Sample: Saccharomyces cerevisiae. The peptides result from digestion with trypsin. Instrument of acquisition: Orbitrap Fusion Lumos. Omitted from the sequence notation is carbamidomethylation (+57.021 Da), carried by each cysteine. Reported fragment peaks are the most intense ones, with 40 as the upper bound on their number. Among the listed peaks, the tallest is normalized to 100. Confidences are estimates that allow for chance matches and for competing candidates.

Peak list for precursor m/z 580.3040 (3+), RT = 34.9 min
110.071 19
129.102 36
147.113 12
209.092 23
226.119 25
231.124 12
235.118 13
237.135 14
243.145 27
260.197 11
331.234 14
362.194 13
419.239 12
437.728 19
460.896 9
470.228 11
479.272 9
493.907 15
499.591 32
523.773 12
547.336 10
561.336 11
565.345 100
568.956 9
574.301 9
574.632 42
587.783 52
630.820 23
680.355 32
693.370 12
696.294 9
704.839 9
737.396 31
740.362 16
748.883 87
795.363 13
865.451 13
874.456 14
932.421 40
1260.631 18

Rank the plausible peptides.
NKHVVDATHGDPHALK
Posterior probability: 0.99

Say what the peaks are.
{"147.113": "y1", "260.197": "y2", "331.234": "y3", "565.345": "y5", "737.396": "y7", "874.456": "y8", "437.728": "y8(2+)", "523.773": "y10(2+)", "1260.631": "y12", "630.820": "y12(2+)", "680.355": "y13(2+)", "748.883": "y14(2+)", "499.591": "y14(3+)", "243.145": "b2", "479.272": "b4", "693.370": "b6", "865.451": "b8", "587.783": "b11(2+)", "704.839": "b13(2+)", "740.362": "b14(2+)", "129.102": "y1-H2O", "226.119": "b2-NH3", "362.194": "b3-H2O", "574.301": "precursor-H2O(3+)", "574.632": "precursor-NH3(3+)", "235.118": "int PH", "237.135": "int HV", "419.239": "int PHAL", "110.071": "imm H"}